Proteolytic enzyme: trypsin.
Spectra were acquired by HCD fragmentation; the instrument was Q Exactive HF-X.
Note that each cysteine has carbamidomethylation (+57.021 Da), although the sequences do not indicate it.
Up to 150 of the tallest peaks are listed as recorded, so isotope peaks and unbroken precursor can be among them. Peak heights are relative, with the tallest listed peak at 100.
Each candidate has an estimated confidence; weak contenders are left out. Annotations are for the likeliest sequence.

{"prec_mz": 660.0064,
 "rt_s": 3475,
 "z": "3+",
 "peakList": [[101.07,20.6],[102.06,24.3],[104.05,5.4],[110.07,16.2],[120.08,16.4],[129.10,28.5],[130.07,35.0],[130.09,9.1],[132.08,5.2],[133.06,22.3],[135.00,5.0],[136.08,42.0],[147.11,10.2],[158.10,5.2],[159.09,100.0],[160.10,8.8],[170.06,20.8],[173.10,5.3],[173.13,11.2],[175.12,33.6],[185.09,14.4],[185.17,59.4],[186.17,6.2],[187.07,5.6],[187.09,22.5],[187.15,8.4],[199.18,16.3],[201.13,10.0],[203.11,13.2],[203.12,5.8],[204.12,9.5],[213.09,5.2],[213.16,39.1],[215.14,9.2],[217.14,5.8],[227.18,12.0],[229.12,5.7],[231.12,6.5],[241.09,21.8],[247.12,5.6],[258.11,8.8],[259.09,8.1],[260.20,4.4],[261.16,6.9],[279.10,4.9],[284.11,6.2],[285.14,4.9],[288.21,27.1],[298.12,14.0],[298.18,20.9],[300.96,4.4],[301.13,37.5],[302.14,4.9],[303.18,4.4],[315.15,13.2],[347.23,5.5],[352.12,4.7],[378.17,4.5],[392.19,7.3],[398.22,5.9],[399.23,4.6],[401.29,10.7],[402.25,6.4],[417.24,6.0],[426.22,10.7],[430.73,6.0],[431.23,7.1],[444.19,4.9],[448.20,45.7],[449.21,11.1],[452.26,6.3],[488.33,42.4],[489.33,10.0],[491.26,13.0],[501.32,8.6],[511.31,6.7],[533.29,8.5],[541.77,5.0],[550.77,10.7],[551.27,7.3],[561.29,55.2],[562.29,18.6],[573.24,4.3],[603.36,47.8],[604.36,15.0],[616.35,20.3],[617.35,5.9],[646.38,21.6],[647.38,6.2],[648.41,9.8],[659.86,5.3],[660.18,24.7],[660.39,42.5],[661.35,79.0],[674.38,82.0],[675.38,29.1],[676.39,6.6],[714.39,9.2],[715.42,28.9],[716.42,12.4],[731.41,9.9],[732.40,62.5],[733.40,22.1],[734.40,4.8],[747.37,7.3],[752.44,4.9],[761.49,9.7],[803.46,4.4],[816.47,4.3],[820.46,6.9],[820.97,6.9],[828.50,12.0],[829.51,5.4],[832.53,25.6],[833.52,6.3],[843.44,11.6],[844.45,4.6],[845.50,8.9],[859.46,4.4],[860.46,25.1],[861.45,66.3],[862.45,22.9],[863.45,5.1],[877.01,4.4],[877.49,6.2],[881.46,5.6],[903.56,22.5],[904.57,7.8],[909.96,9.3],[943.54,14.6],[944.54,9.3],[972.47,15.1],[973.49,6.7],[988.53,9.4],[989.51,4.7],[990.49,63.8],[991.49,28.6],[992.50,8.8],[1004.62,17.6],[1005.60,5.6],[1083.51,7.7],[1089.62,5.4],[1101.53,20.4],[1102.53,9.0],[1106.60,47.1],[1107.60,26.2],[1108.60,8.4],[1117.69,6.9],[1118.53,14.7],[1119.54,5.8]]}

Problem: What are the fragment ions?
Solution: 159.09: immonium W | 674.38: b5+ | 861.45: y7+ | 990.49: y8+ | 732.40: y6+ | 561.29: b4+ | 603.36: y5+ | 448.20: b3+ | 488.33: y4+ | 136.08: immonium Y | 301.13: b2+ | 175.12: y1+ | 675.38: b5+ isotope | 991.49: y8+ isotope | 288.21: y2+ | 860.46: b6+ | 102.06: immonium E | 862.45: y7+ isotope | 733.40: y6+ isotope | 241.09: internal-EE-H2O | 646.38: a5+ | 101.07: immonium Q | 1101.53: y9-NH3+ | 562.29: b4+ isotope | 120.08: immonium F | 199.18: internal-LI-CO | 110.07: immonium H | 972.47: y8-H2O+ | 604.36: y5+ isotope | 315.15: internal-WQ | 227.18: internal-LI | 843.44: y7-H2O+ | 173.13: internal-SI-CO | 449.21: b3+ isotope | 401.29: y3+ | 550.77: b8-NH3++ | 489.33: y4+ isotope | 201.13: internal-SI | 714.39: y6-H2O+ | 1102.53: y9-NH3+ isotope | 258.11: internal-QE | 992.50: y8+ 2nd isotope | 160.10: immonium W isotope | 533.29: a4+ | 259.09: internal-EE | 551.27: b8-NH3++ isotope | 261.16: internal-FL | 973.49: y8-H2O+ isotope | 511.31: internal-HFLI | 676.39: b5+ 2nd isotope | 647.38: a5+ isotope | 430.73: b6++ | 398.22: internal-HFL | 158.10: y1-NH3+ | 863.45: y7+ 2nd isotope | 302.14: b2+ isotope | 285.14: internal-HF | 444.19: internal-WQE | 734.40: y6+ 2nd isotope | 573.24: internal-WQEE

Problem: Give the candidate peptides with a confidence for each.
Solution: YHFLIWQEEEDSILR, 0.99

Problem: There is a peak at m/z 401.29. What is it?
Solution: At m/z 401.29: y3+, corresponding to the last 3 residues (ILR), charge 1+.

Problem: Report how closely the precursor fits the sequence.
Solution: Expected m/z 659.9950; deviation +17.2 ppm.